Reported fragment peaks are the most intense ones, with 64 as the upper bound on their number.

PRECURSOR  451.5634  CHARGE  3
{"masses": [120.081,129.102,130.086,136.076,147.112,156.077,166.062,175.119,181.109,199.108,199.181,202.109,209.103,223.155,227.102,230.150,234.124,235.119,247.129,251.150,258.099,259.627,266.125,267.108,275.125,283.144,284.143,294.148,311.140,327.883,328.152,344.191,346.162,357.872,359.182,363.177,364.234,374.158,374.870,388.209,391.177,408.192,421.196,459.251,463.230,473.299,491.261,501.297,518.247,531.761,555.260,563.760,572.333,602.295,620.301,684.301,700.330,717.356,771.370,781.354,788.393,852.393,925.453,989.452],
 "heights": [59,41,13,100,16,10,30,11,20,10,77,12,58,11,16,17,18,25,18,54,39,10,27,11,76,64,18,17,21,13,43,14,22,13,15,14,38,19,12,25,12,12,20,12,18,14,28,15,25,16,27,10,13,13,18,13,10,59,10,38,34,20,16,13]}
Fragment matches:
147.112  y1
294.148  y2
408.192  y3
555.260  y4
684.301  y5
781.354  y6
391.177  y6(2+)
852.393  y7
989.452  y8
563.760  y9(2+)
620.301  y10(2+)
364.234  b3
501.297  b4
251.150  b4(2+)
572.333  b5
129.102  y1-H2O
130.086  y1-NH3
230.150  y2-CH4SO
344.191  y3-CH4SO
491.261  y4-CH4SO
717.356  y6-CH4SO
359.182  y6-CH4SO(2+)
788.393  y7-CH4SO
925.453  y8-CH4SO
531.761  y9-CH4SO(2+)
199.181  a2
473.299  a4
346.162  HHA internal
388.209  IHH internal
120.081  imm. F
Candidate: IIHHAPEFNM[Oxidation]K (almost certain, 99%)
Modified residues: oxidation on M10 | Chemical formula: C61H93N17O16S | Mass error: -1.7 ppm | Matched intensity: 48% | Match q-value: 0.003 | Observed mass: 1351.668 Da | Stretches of unproven order: none

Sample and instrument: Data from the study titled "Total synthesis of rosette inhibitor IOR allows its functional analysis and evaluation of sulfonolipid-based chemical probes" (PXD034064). Protein cleavage by trypsin.